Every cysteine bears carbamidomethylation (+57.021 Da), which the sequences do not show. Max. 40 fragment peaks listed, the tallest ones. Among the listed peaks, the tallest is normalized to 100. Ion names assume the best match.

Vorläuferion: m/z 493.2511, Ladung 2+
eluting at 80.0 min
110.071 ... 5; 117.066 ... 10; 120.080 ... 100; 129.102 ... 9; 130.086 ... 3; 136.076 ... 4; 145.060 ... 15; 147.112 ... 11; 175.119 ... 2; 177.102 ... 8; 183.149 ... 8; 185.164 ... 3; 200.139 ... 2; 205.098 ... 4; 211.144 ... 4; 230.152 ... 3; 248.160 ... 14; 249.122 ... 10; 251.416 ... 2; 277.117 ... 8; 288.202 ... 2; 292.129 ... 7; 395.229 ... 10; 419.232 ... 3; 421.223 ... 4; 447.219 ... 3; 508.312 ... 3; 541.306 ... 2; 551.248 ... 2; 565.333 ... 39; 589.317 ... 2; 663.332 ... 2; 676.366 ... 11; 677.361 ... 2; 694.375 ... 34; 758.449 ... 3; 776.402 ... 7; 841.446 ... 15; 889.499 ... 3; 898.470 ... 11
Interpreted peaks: y1 +K at 147.112, y2 +T at 248.160, y3 +F at 395.229, y4 +L at 508.312, y5 +G at 565.333, y6 +E at 694.375, y7 +F at 841.446, y7++ at 421.223, y8 +G at 898.470, b2 +SG at 145.060, b3 +F at 292.129, y1-H2O at 129.102, y1-NH3 at 130.086, y2-H2O at 230.152, y6-H2O at 676.366, a2 at 117.066, internal-GF-CO at 177.102, internal-GF at 205.098, internal-FT at 249.122, internal-FE at 277.117, internal-FEGL at 447.219, imm(F) at 120.080
Suggested sequence: SGFEGLFTK - near certain, 99%
Mods: none | Chemical formula: C46H68N10O14 | Monoisotopic mass: 984.4916 Da | Precursor error: -4.1 ppm | Bond coverage: 8 of 8

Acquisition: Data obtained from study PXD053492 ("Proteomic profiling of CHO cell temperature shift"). organism=Cricetulus griseus. The sample: strain: CHO-K1 (monoclonal antibody producing); material: cells; medium: SFM-II; treatment: temperature shift to 31 °C. Digestion: trypsin. Fragmentation was carried out by HCD, with Orbitrap Eclipse as the instrument.